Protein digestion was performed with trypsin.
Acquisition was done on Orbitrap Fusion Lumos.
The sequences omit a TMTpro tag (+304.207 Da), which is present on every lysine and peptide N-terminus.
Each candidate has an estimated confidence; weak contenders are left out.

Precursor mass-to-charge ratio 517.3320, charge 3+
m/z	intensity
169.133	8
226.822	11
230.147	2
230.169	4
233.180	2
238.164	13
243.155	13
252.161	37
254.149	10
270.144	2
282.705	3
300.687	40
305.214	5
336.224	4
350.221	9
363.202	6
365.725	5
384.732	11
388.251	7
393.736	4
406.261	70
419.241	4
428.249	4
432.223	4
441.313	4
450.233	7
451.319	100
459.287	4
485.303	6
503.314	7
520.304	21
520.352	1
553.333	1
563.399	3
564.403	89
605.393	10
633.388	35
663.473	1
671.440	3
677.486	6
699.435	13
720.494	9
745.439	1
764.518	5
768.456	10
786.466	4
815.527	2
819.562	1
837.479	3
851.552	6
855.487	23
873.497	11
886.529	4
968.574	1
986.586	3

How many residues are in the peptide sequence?
It contains 9 residues.

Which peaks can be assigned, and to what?
y1 at 451.319 | y2 at 564.403 | y2++ at 282.705 | y3 at 677.486 | y4 at 764.518 | y5 at 851.552 | b1 at 406.261 | b2 at 503.314 | b4 at 699.435 | b5 at 786.466 | b6 at 873.497 | b7 at 986.586 | b2-H2O at 485.303 | b5-H2O at 768.456 | b6-H2O at 855.487 | b7-H2O at 968.574 | a4 at 671.440 | cleaved tag at 305.214

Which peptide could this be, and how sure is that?
TPPVSSLIK
ID confidence: high, 99%
Close rivals: none
Probably co-isolated: SAGIPVGVIK, charge 3, m/z 517.00; its peaks: b3 at 520.304 | b4 at 633.388 | y3 at 663.473 | y4 at 720.494 | y5 at 819.562 | b7 at 886.529